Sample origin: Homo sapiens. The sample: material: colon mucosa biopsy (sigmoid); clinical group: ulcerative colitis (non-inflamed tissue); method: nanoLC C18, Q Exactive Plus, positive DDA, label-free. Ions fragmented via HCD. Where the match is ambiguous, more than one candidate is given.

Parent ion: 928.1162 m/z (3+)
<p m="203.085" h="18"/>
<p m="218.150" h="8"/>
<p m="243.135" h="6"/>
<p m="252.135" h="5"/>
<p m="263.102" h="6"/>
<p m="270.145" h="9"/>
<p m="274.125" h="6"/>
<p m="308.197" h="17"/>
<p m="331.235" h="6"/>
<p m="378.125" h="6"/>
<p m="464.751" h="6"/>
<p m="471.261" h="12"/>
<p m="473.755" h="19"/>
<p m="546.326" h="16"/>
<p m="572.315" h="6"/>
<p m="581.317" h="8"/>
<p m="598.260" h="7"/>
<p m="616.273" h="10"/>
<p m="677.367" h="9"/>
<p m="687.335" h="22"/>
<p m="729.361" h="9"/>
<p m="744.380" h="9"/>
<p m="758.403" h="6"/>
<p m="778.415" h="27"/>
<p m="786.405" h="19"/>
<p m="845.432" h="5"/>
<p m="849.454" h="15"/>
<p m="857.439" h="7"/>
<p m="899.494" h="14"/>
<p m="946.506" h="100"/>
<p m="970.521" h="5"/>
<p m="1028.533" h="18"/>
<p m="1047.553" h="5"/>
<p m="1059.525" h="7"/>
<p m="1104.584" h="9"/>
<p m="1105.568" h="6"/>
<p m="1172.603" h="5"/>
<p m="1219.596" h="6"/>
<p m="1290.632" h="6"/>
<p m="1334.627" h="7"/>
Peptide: AMAPPIYTDVLEFDDGTPATMSQIAK [very strong, 99%]
Modified residues: none
Formula: C123H192N28O41S2
Monoisotopic mass: 2781.3241 Da
Precursor error: +1.0 ppm
Bond coverage: 18 of 25
Protein match: Cytochrome c1, heme protein, mitochondrial (CYC1, P08574)
Protein positions: 243-268
Taxon: Homo sapiens
Neutral mass: 2781.327 Da
Annotation:
946.506	y9
778.415	y7
687.335	internal-PPIYTD
473.755	y9 2+
203.085	b2
308.197	internal-PPI
546.326	y5
849.454	y8
471.261	internal-PPIY
616.273	internal-PATMSQ
677.367	y6
270.145	internal-TPA
1104.584	y11
744.380	b7
581.317	b6
218.150	y2
1059.525	b10
1334.627	y13
1290.632	y24 2+
243.135	internal-LE
274.125	b3
464.751	y9-H2O 2+
1219.596	y12
263.102	internal-FD
331.235	y3
1172.603	b11
252.135	internal-TPA-H2O
845.432	b8
1047.553	y10